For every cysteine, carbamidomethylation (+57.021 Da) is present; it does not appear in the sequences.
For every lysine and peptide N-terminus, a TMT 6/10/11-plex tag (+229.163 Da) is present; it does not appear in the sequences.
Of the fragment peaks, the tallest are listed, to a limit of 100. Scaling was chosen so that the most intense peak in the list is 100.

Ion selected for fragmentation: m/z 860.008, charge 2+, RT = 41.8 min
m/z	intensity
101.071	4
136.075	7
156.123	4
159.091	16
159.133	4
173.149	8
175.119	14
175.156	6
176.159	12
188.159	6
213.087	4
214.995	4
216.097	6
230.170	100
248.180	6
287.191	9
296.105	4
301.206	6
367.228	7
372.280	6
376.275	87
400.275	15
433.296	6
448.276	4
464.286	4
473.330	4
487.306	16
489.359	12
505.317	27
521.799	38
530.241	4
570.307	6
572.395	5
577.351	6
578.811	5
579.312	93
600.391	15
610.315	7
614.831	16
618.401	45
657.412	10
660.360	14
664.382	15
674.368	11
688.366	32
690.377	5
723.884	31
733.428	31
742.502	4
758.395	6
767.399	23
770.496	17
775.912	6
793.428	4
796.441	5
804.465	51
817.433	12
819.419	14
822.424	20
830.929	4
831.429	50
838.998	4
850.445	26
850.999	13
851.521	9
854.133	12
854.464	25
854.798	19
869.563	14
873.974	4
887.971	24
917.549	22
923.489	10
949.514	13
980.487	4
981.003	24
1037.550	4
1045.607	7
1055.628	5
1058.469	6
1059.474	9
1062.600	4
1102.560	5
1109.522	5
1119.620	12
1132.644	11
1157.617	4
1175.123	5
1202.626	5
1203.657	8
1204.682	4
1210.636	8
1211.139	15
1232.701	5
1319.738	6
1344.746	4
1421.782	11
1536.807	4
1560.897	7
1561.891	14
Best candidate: GLSLGLVGESGSGK, high
Formula: C69[13C]8H133N17[15N]2O24
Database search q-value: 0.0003
Order not shown by the fragments: G11-S12
Peaks accounted for:
376.28 y1
433.30 y2
577.35 y4
664.38 y5
793.43 y6
850.45 y7
949.51 y8
1062.60 y9
1119.62 y10
1232.70 y11
1319.74 y12
287.19 b1
400.28 b2
487.31 b3
600.39 b4
657.41 b5
770.50 b6
869.56 b7
1055.63 b9
372.28 a2
572.40 a4
742.50 a6
851.00 prec-H2O++
230.17 intact tag

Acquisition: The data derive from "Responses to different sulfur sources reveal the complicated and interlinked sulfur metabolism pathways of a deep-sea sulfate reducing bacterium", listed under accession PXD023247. The sample under study is from Oceanidesulfovibrio marinus. Recorded for this sample: run type: fraction series; strain: CS1; material: cells. Digestion: trypsin. Spectra from Q Exactive Plus, fragmentation method HCD.